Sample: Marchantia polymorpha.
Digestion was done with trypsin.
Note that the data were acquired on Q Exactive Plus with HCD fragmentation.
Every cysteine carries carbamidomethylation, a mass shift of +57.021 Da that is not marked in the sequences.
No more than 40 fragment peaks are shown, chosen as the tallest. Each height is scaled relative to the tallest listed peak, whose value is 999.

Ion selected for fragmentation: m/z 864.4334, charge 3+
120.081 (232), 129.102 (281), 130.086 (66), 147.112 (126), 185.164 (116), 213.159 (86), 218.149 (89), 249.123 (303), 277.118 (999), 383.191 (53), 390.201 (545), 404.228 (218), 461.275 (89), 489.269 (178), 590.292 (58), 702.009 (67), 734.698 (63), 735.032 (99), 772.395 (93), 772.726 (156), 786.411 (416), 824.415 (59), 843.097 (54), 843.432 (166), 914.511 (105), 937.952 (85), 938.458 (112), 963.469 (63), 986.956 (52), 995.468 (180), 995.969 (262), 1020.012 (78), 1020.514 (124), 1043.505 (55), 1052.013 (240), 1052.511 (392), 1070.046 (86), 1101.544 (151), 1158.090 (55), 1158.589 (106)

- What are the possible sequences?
  #1 FEIVLDNNGKDM[+15.9949]DAVKPVADWAK, 99%

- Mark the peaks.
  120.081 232 Imm-F
129.102 281 y1-H2O
130.086 66 y1-NH3
147.112 126 y1
185.164 116 internal-IV-CO
213.159 86 internal-IV
218.149 89 y2
249.123 303 a2
277.118 999 b2
383.191 53 internal-PVAD
390.201 545 b3
404.228 218 y3
461.275 89 a4
489.269 178 b4
590.292 58 y5
702.009 67 n/a
734.698 63 y20^3
735.032 99 y20^3 iso1
772.395 93 y21^3
772.726 156 y21^3 iso1
786.411 416 y7
824.415 59 n/a
843.097 54 precursor-CH4SO^3
843.432 166 n/a
914.511 105 y8
937.952 85 y17^2
938.458 112 y17^2 iso1
963.469 63 y18-CH4SO^2
986.956 52 y18-NH3^2
995.468 180 y18^2
995.969 262 y18^2 iso1
1020.012 78 y19-CH4SO^2
1020.514 124 y19-CH4SO^2 iso1
1043.505 55 y19-NH3^2
1052.013 240 y19^2
1052.511 392 y19^2 iso1
1070.046 86 n/a
1101.544 151 y20^2
1158.090 55 y21^2
1158.589 106 y21^2 iso1